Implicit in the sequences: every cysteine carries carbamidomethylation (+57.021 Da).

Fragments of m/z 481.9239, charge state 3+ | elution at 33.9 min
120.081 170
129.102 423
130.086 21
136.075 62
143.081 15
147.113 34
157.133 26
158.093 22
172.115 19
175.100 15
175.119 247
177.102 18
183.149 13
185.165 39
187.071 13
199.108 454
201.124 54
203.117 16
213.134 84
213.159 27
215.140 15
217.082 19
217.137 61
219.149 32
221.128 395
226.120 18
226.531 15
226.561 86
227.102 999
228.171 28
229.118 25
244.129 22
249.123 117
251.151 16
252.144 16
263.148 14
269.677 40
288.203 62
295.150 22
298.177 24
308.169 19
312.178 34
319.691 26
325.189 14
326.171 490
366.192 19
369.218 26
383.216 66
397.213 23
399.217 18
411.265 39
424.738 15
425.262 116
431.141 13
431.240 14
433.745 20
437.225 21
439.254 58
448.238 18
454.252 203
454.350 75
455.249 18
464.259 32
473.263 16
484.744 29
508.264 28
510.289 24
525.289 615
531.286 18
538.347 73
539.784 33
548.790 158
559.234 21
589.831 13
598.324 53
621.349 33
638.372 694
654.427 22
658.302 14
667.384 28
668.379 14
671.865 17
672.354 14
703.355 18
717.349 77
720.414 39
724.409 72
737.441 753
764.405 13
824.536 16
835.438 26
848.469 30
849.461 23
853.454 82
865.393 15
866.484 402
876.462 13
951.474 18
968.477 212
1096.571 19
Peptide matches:
1. TFVKDEGELHIR	99%
PTMs: none | Molecular formula: C64H102N18O20 | Calculated mass: 1442.7518 Da | Bonds covered: 11 of 11 | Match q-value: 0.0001 | Source protein: Activator of Hsp90 ATPase homologue 1/2-like C-terminal domain-containing protein (Ferpe_1304, H9UCY8) | Precursor neutral mass: 1442.750 Da | Order not shown by the fragments: none
Fragment assignments: 120.081: imm(F), 158.093: y1-NH3, 175.119: y1, 213.134: y3++, 221.128: a2, 249.123: b2, 269.677: y4++, 288.203: y2, 325.189: y5-H2O++, 399.217: y10+++, 425.262: y3, 431.141: internal DEGE, 448.238: y11+++, 484.744: y8++, 538.347: y4, 539.784: y9-H2O++, 548.790: y9++, 598.324: y10++, 667.384: y5, 671.865: y11++, 724.409: y6, 835.438: y7-H2O, 853.454: y7, 968.477: y8, 1096.571: y9

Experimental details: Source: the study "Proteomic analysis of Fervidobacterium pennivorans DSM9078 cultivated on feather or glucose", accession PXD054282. Taxonomy: Fervidobacterium pennivorans DSM 9078. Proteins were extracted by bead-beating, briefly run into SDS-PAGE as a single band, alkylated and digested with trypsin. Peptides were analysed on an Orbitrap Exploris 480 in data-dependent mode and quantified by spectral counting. Experimental condition: strain: DSM 9078; genome: CP003260. Digestion enzyme: trypsin. Instrument for these spectra: Orbitrap Exploris 480.